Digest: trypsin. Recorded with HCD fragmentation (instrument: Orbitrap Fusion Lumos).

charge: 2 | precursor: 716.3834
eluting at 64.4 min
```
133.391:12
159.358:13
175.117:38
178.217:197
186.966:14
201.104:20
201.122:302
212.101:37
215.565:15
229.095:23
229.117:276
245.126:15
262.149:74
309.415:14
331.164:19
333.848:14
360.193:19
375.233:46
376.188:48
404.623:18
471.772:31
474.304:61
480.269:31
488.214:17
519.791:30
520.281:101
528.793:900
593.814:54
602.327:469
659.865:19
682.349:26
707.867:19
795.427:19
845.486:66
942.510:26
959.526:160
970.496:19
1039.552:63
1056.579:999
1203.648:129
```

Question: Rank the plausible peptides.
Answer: DIFPNEK[GG]VLSR [99%]

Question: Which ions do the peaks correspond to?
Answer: 175.12 y_1; 201.12 a_2; 212.10 int(PN); 229.12 b_2; 245.13 y_2-NH3; 262.15 y_2; 375.23 y_3; 376.19 b_3; 474.30 y_4; 480.27 y_7++; 488.21 int(FPNE); 519.79 y_8-H2O++; 520.28 y_8-NH3++; 528.79 y_8++; 593.81 y_9-NH3++; 602.33 y_9++; 682.35 int(PNEK[GG]V); 707.87 precursor-NH3++; 845.49 y_6; 942.51 y_7-NH3; 959.53 y_7; 1039.55 y_8-NH3; 1056.58 y_8; 1203.65 y_9

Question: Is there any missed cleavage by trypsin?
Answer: No.

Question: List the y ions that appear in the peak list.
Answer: y1, y2, y3, y4, y6, y7, y8 and y9.

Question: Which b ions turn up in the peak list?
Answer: b2 and b3.

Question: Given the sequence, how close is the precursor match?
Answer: +0.3 ppm, based on a calculated m/z of 716.3832.